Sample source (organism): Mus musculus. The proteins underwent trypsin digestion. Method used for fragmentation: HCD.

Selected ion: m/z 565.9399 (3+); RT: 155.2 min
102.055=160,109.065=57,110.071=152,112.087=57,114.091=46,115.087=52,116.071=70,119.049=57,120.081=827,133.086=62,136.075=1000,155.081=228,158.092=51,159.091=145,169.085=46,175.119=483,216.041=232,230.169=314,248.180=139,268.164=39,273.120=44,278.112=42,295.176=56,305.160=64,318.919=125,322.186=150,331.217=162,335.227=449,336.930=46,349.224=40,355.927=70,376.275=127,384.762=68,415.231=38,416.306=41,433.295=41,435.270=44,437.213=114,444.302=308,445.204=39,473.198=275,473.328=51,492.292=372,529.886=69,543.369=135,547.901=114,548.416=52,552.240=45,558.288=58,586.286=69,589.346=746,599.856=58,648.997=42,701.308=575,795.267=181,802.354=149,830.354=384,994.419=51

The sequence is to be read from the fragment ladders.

From precursor m/z 565.9399 and charge 3+, the neutral mass comes to 1694.798 Da.

y series (read from the C-terminus; start 19.018, water plus a proton):
y1 175.119: +156.101 = R
y2 322.186: +147.067 = F
y3 435.270: +113.084 = L/I
y4 492.292: +57.022 = G
y5 589.346: +97.054 = P
Difference between MH+ and the last y ion: 1106.46 = a gap that this step does not resolve

b series (read from the N-terminus; start 1.007, a proton):
b1 473.198: +472.191 = Y(+79.97) with the terminal +229.16
b2 586.286: +113.088 = L/I
b3 701.308: +115.022 = D
b4 830.354: +129.046 = E

b 830.354 plus y 589.346 differs from the neutral mass plus two protons by 277.11 = tentatively N + Y, order unknown

The steps fix [TMT6plex]-Y[Phospho]LDE<gap 277.11>PGLFR, where a mass stands for residues that they leave open. I and L are not distinguished.

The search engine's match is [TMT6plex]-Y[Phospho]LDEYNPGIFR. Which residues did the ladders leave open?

Gap 277.11 -> YN (277.106)
Total: 1694.791 Da calculated, 1694.798 Da from the precursor.

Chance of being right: 99%
Assignments: 102.055: imm. E | 112.087: imm. R-NH3 | 120.081: imm. F | 136.075: imm. Y | 155.081: int(PG) | 158.092: y1-NH3+ | 175.119: y1+ | 216.041: imm. Y(ph) | 230.169: cleaved tag | 268.164: int(PGI) | 278.112: int(YN) | 295.176: y5++ | 305.160: y2-NH3+ | 322.186: y2+ | 415.231: int(PGIF) | 435.270: y3+ | 445.204: a1+ | 473.198: b1+ | 492.292: y4+ | 558.288: a2+ | 586.286: b2+ | 589.346: y5+ | 701.308: b3+ | 802.354: a4+ | 830.354: b4+